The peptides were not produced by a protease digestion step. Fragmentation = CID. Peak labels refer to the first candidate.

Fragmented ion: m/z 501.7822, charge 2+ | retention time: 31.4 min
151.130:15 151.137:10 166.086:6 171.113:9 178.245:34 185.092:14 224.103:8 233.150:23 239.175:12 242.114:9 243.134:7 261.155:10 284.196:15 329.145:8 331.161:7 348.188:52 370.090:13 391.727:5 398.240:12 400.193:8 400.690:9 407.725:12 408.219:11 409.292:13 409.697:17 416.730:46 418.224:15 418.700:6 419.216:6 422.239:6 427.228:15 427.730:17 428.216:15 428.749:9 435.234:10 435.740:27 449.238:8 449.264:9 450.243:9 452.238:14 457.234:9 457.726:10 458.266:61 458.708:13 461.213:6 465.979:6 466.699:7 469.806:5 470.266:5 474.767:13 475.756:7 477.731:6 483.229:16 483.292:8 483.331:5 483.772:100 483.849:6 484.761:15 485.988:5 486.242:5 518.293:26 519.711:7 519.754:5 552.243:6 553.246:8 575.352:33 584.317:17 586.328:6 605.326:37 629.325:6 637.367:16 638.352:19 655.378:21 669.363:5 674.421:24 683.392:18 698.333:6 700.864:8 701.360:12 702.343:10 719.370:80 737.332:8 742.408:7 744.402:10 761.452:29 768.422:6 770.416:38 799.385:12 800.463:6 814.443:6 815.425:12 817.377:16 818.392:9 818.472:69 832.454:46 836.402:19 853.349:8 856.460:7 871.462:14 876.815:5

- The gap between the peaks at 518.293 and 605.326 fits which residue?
  The peaks are 87.033 apart, matching serine (S) with residue mass 87.032.

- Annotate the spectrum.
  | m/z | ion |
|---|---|
| 171.11 | b2+ |
| 261.16 | y2+ |
| 284.20 | b3+ |
| 331.16 | y3-NH3+ |
| 348.19 | y3+ |
| 398.24 | b4+ |
| 407.73 | y8-H2O++ |
| 408.22 | y8-NH3++ |
| 416.73 | y8++ |
| 518.29 | y5+ |
| 605.33 | y6+ |
| 637.37 | b7-H2O+ |
| 638.35 | b7-NH3+ |
| 655.38 | b7+ |
| 701.36 | y7-H2O+ |
| 702.34 | y7-NH3+ |
| 719.37 | y7+ |
| 742.41 | b8+ |
| 814.44 | y8-H2O+ |
| 815.43 | y8-NH3+ |
| 832.45 | y8+ |
| 856.46 | b9+ |

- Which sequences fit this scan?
  GLLNSGISNK [almost certain]

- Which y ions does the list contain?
  y2, y3, y5, y6, y7 and y8.

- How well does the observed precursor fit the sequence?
  Theoretical m/z 501.7826; mass error -0.7 ppm.